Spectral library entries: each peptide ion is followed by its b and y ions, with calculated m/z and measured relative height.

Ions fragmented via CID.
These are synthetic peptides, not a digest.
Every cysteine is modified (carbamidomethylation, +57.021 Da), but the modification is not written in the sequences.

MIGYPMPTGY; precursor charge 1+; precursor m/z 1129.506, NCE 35
340.150, 1.6 y3
437.203, 45.8 y4
465.217, 1.9 b4
562.269, 2.6 b5
568.244, 2.9 y5
665.296, 100.0 y6
693.310, 30.0 b6
790.363, 1.1 b7
828.360, 14.6 y7
885.381, 31.7 y8
891.410, 10.4 b8
948.432, 20.7 b9
998.465, 1.9 y9

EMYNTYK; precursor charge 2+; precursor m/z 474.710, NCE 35
147.113, 33.9 y1
261.090, 53.0 b2
263.137, 9.4 y4^2
310.176, 49.6 y2
344.669, 62.3 y5^2
410.189, 17.1 y6^2
411.224, 82.3 y3
525.267, 100.0 y4
538.197, 7.8 b4
639.244, 17.3 b5
688.330, 85.4 y5
802.308, 28.6 b6
819.371, 17.3 y6

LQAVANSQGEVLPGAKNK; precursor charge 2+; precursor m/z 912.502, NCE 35
261.156, 1.2 y2
313.187, 5.2 b3
389.251, 2.8 y3
412.255, 3.6 b4
460.288, 1.9 y4
478.282, 0.4 y9^2
483.293, 2.2 b5
517.309, 3.7 y5
597.336, 15.0 b6
614.338, 100.0 y12^2
614.362, 100.0 y6
671.360, 3.3 y13^2
684.367, 2.4 b7
706.878, 7.2 y14^2
727.446, 25.9 y7
756.412, 11.8 y15^2
782.428, 5.6 b16^2
791.931, 28.5 y16^2
812.426, 3.8 b8
826.515, 10.6 y8
839.450, 7.3 b17^2
869.448, 9.0 b9
955.557, 2.8 y9
998.490, 4.3 b10
1012.579, 15.5 y10
1097.559, 9.7 b11
1140.637, 6.2 y11
1210.643, 23.9 b12
1227.669, 13.6 y12
1307.695, 1.9 b13
1341.712, 14.8 y13
1364.717, 0.9 b14
1412.749, 17.7 y14
1435.754, 2.7 b15
1511.818, 2.2 y15
1563.849, 5.2 b16
1582.855, 4.5 y16
1677.892, 0.6 b17

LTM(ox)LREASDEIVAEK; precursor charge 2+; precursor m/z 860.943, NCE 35
276.155, 21.7 y2
347.193, 56.4 y3
362.174, 9.1 b3
402.211, 12.1 y7^2
416.223, 11.6 b7^2
446.261, 37.2 y4
475.258, 13.0 b4
481.245, 1.3 y9^2
517.253, 14.3 b9^2
545.767, 7.8 y10^2
559.345, 36.4 y5
581.774, 23.6 b10^2
631.360, 26.9 b5
638.316, 45.1 b11^2
680.359, 30.4 y12^2
688.388, 100.0 y6
723.369, 22.7 b13^2
753.877, 38.1 y13^2
760.402, 20.2 b6
787.890, 34.4 b14^2
803.415, 35.8 y7
804.401, 45.0 y14^2
831.439, 50.0 b7
890.447, 14.2 y8
918.471, 7.5 b8
961.484, 7.6 y9
1033.498, 71.3 b9
1090.526, 19.3 y10
1162.541, 52.3 b10
1246.627, 12.5 y11
1275.625, 49.0 b11
1359.711, 2.7 y12
1374.693, 91.5 b12
1445.730, 43.2 b13
1574.773, 47.0 b14

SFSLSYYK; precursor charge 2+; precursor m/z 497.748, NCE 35
147.113, 0.4 y1
235.108, 31.7 b2
280.639, 0.1 y4^2
310.176, 1.9 y2
322.140, 5.0 b3
435.224, 1.9 b4
454.232, 2.3 y7^2
473.239, 3.6 y3
522.256, 1.1 b5
560.271, 14.1 y4
673.356, 10.4 y5
685.319, 0.4 b6
760.388, 100.0 y6
848.383, 1.1 b7
907.456, 0.6 y7

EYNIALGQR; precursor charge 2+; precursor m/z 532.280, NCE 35
175.119, 3.1 y1
237.145, 0.1 y4^2
293.113, 4.0 b2
303.178, 4.9 y2
329.206, 0.2 y6^2
360.199, 78.1 y3
386.227, 2.4 y7^2
407.156, 7.0 b3
467.759, 1.1 y8^2
473.283, 41.2 y4
520.240, 11.5 b4
544.320, 100.0 y5
591.277, 6.4 b5
657.404, 9.4 y6
704.361, 11.1 b6
761.383, 1.1 b7
771.447, 13.4 y7
889.441, 1.4 b8
934.510, 0.1 y8

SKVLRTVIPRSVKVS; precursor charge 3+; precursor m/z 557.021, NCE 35
158.105, 0.1 b3^2
167.110, 0.1 y3^2
205.118, 2.2 y2
216.134, 1.8 b2
260.160, 0.1 y5^2
292.698, 0.5 b5^2
315.203, 1.6 b3
333.213, 0.6 y3
338.211, 0.5 y6^2
343.221, 0.9 b6^2
386.737, 1.2 y7^2
392.756, 2.8 b7^2
428.287, 1.0 b4
432.282, 0.6 y4
443.279, 1.8 y8^2
449.298, 5.5 b8^2
492.814, 1.0 y9^2
497.824, 1.2 b9^2
519.314, 2.2 y5
543.338, 2.1 y10^2
575.875, 1.4 b10^2
584.388, 1.6 b5
619.391, 1.5 b11^2
621.388, 0.9 y11^2
668.925, 5.9 b12^2
675.415, 10.6 y6
677.930, 14.0 y12^2
685.436, 1.3 b6
727.464, 21.3 y13^2
732.972, 100.0 b13^2
772.468, 6.8 y7
782.506, 12.9 b14^2
784.504, 2.8 b7
791.512, 1.3 y14^2
885.552, 2.0 y8
897.588, 2.2 b8
984.620, 0.1 y9
994.641, 0.1 b9
1085.668, 0.1 y10
1354.853, 0.1 y12

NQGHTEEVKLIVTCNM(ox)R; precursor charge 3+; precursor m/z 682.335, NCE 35
219.098, 0.7 b4^2
243.109, 7.0 b2
269.622, 0.5 b5^2
300.130, 2.3 b3
322.154, 1.2 y2
334.143, 1.8 b6^2
349.141, 1.6 y5^2
398.665, 3.5 b7^2
398.676, 3.5 y6^2
436.197, 10.5 y3
437.189, 16.3 b4
448.199, 1.9 b8^2
455.218, 12.4 y7^2
511.760, 3.3 y8^2
512.246, 19.9 b9^2
538.237, 3.4 b5
568.788, 44.8 b10^2
575.807, 7.8 y9^2
596.228, 32.4 y4
625.330, 37.6 b11^2
625.341, 37.6 y10^2
667.279, 19.9 b6
674.865, 9.0 b12^2
697.276, 54.2 y5
725.388, 4.9 b13^2
796.322, 100.0 b7
796.344, 100.0 y6
804.908, 17.6 y13^2
805.404, 21.3 b14^2
862.425, 6.0 b15^2
873.437, 21.0 y14^2
895.390, 49.4 b8
901.948, 84.6 y15^2
909.428, 40.4 y7
935.943, 3.4 b16^2
1022.512, 23.0 y8
1023.485, 17.0 b9
1136.569, 2.8 b10
1150.607, 1.9 y9
1249.654, 0.9 b11
1249.676, 0.9 y10
1348.722, 0.5 b12
1449.770, 0.1 b13

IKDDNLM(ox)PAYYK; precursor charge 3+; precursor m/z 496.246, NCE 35
147.113, 0.2 y1
242.186, 2.4 b2
293.645, 0.2 b5^2
310.176, 1.8 y2
321.168, 20.5 y5^2
350.187, 5.3 b6^2
357.213, 0.4 b3
394.686, 13.1 y6^2
423.705, 36.9 b7^2
451.228, 4.6 y7^2
472.231, 1.4 b8^2
472.240, 1.4 b4
473.239, 3.2 y3
507.750, 0.4 b9^2
508.250, 0.8 y8^2
544.277, 1.3 y4
565.763, 0.1 y9^2
586.283, 4.2 b5
589.282, 1.0 b10^2
623.276, 4.1 y10^2
641.329, 100.0 y5
670.813, 1.2 b11^2
687.324, 2.8 y11^2
699.367, 8.7 b6
788.365, 7.9 y6
846.403, 7.9 b7
901.449, 0.2 y7
1014.492, 0.2 b9
1015.492, 0.1 y8

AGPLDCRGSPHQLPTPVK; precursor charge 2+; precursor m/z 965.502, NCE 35
339.203, 0.6 b4
343.234, 17.6 y3
444.282, 3.2 y4
454.230, 12.0 b5
506.237, 0.6 b10^2
541.334, 28.0 y5
552.314, 0.4 y10^2
574.767, 4.9 b11^2
580.825, 0.1 y11^2
614.260, 1.3 b6
638.796, 21.0 b12^2
654.419, 21.5 y6
658.875, 0.6 y12^2
695.338, 26.0 b13^2
738.891, 100.0 y13^2
743.865, 3.3 b14^2
770.361, 7.8 b7
782.477, 6.8 y7
794.388, 12.6 b15^2
796.404, 4.8 y14^2
827.383, 2.9 b8
842.915, 2.9 b16^2
892.449, 46.3 b17^2
901.473, 41.8 y16^2
914.415, 30.5 b9
919.536, 14.4 y8
929.983, 4.5 y17^2
1011.468, 3.0 b10
1016.589, 28.2 y9
1103.621, 3.2 y10
1148.527, 22.9 b11
1160.642, 10.5 y11
1276.585, 39.4 b12
1316.743, 2.5 y12
1389.669, 94.1 b13
1476.774, 5.5 y13
1486.722, 1.4 b14
1587.770, 9.8 b15
1591.801, 2.4 y14
1684.822, 0.1 b16
1704.885, 0.3 y15
1783.891, 0.1 b17
1801.938, 0.1 y16